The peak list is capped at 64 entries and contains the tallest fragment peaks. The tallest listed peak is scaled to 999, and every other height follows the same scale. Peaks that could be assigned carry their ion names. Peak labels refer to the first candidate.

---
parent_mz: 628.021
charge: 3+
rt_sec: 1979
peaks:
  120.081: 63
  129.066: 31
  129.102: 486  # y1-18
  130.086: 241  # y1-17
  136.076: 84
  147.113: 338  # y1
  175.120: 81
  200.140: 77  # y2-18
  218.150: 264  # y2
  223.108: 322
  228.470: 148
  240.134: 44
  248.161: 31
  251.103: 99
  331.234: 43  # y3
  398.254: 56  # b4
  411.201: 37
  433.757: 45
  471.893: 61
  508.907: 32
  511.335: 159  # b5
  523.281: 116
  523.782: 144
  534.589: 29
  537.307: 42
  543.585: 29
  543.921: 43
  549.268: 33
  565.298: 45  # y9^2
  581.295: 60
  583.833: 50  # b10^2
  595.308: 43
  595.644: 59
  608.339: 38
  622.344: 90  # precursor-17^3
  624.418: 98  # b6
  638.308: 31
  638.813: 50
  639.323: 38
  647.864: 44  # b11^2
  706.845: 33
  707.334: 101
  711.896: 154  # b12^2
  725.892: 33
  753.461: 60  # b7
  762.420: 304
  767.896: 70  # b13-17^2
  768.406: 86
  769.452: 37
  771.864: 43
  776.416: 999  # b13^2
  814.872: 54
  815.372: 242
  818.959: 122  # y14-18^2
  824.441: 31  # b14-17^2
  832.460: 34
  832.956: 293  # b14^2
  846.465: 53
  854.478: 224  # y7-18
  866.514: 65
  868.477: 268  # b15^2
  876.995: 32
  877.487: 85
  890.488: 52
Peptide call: RAAVLLEQERQQEIAK
P(correct): 0.99
Could also be: -
Chemical formula: C80H140N26O26
Calculated monoisotopic mass: 1881.0432 Da
Explained intensity: 58%
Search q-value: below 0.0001
Protein match: Splicing factor 3B subunit 2 (SF3B2, Q13435)
Residues: 183-198
Order not fixed by the main ion series: R1-V4, Q8-R10

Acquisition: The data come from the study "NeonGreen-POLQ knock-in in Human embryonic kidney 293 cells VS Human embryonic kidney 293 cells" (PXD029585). The biological source of the sample is Homo sapiens. Conditions of this sample: strain: HEK-293T; material: nuclear extract; extract: mNeonGreen-Trap immunoprecipitation. Proteins were digested with trypsin. Acquisition details: instrument Orbitrap Exploris 480, fragmentation HCD.